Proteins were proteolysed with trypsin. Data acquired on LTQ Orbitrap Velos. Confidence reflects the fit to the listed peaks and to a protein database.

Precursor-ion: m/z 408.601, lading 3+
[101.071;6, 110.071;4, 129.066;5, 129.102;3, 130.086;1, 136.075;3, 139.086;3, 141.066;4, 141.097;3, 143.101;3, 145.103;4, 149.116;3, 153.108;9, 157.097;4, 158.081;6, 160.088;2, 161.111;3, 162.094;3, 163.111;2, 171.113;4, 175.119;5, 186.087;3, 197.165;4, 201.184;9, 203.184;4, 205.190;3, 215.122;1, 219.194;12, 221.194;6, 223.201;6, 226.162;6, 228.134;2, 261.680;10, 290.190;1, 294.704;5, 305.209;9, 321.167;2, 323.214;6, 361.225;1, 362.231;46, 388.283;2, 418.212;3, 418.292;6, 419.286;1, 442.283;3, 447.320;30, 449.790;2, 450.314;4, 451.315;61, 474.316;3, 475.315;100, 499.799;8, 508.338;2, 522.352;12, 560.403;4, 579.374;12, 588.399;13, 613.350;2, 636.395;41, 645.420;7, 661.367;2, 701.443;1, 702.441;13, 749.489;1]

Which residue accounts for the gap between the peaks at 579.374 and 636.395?
The spacing of 57.021 matches glycine (G), whose residue mass is 57.021.

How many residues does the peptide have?
Peptide length = 7 residues.

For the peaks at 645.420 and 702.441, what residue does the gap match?
The difference is 57.021, which corresponds to glycine (G), residue mass 57.021.

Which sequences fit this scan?
#1 (+304.21)-GLLGGAK(+304.21) (very high)

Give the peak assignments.
475.315 -> b2+; 451.315 -> y1+; 362.231 -> b1+; 636.395 -> y4+; 447.320 -> a2+; 702.441 -> b5+; 588.399 -> b3+; 522.352 -> y2+; 579.374 -> y3+; 261.680 -> y2++; 305.209 -> intact tag; 645.420 -> b4+; 101.071 -> internal-GA-CO; 226.162 -> y1++; 129.066 -> internal-GA; 560.403 -> a3+; 171.113 -> internal-LG; 186.087 -> internal-GGA; 228.134 -> internal-LGG; 290.190 -> y3++